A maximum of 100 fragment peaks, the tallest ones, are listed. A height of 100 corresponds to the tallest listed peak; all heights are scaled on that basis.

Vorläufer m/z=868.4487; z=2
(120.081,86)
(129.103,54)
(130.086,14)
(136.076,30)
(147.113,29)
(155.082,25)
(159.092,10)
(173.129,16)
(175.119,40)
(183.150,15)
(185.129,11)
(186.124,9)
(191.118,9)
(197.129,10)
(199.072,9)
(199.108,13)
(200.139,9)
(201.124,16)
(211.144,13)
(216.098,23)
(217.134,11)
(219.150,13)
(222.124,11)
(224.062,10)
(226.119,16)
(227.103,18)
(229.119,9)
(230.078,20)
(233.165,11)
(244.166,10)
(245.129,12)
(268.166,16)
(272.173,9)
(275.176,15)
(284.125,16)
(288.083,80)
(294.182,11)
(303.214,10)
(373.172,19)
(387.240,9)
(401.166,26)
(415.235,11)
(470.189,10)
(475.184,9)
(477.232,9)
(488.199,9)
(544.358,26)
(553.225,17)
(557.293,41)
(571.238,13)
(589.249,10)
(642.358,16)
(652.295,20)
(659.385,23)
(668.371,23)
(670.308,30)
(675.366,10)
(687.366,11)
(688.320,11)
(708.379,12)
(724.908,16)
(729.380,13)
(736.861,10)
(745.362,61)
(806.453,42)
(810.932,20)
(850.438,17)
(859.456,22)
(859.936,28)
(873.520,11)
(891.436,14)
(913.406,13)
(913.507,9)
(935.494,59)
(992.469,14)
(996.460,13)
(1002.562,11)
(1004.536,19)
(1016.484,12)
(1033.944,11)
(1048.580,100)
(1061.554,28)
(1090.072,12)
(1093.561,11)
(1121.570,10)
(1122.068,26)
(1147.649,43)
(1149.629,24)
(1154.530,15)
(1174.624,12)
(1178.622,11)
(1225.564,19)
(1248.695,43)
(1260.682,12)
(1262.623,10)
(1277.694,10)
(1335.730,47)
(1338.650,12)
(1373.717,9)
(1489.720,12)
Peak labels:
y1	147.113
y2	303.214
y4	544.358
y5	659.385
y6	806.453
y7	935.494
y8	1048.580
y9	1147.649
y10	1248.695
y11	1335.730
y11²⁺	668.371
y12²⁺	724.908
y14²⁺	810.932
b3	288.083
b4	401.166
b5	488.199
b6	589.249
b7	688.320
y1-H2O	129.103
y1-NH3	130.086
y5-NH3	642.358
b5-H2O	470.189
b6-H2O	571.238
b7-H2O	670.308
a4	373.172
precursor-NH3²⁺	859.936
LS-CO internal	173.129
LS internal	201.124
DL internal	229.119
Imm-F	120.081
Top hit: N(+0.98)GDLSTVLEFDQLRK, 99%
Elemental formula: C75H122N20O27 | Monoisotopic mass: 1734.8788 Da | Error: +2.3 ppm | Explained intensity: 47% | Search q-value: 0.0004 | Source protein: phosphoinositide 5-phosphatase (Synj, Q5U0V7) | Precursor neutral mass: 1734.883 Da | Order not shown by the fragments: G2-D3, Q12-L13

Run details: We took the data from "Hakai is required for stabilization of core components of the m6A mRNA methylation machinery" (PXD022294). Sample organism: Drosophila melanogaster. Sample details: strain: S2R+; material: cells; genotype: control knockdown (lacZ dsRNA). enzyme=trypsin. The peptide ions were fragmented by HCD; the mass spectrometer was Q Exactive Plus.